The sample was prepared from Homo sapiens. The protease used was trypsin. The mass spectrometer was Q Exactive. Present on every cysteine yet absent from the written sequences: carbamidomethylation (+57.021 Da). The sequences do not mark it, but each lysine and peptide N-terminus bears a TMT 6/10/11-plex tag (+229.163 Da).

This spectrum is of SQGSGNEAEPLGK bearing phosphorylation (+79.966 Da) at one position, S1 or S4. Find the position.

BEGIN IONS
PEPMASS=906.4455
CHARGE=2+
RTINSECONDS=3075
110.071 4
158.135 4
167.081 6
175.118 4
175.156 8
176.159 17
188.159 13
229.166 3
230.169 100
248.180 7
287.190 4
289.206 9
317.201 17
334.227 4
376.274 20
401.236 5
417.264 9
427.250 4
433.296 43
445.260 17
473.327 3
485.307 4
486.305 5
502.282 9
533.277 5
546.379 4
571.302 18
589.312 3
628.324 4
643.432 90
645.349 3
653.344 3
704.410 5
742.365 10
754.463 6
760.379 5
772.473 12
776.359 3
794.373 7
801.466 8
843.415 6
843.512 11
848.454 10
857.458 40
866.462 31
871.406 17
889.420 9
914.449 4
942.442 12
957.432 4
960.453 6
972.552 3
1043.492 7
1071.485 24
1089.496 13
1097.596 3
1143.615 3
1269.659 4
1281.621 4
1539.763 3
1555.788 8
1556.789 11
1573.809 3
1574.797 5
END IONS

The evidence from b1 at 317.201, b2 at 445.260 and b3 at 502.282 fits S4 and not S1. The modified site is S4, giving SQGS[+79.9663]GNEAEPLGK.

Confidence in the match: probable
Matched peaks:
intact tag	230.169
y4	643.432
y2	433.296
parent-H3PO4++	857.458
b9-H3PO4	1071.485
y1	376.274
b4-H3PO4	571.302
b2	445.260
b7-H3PO4	871.406
b1	317.201
b8-H3PO4	942.442
y5	772.473
y6	843.512
b6-H3PO4	742.365
a2	417.264
b3	502.282
a1	289.206
y5-H2O	754.463
y11-H3PO4	1269.659
y3	546.379
b2-H2O	427.250
b5-H3PO4	628.324
b11-H3PO4	1281.621
y9	1143.615
y7	972.552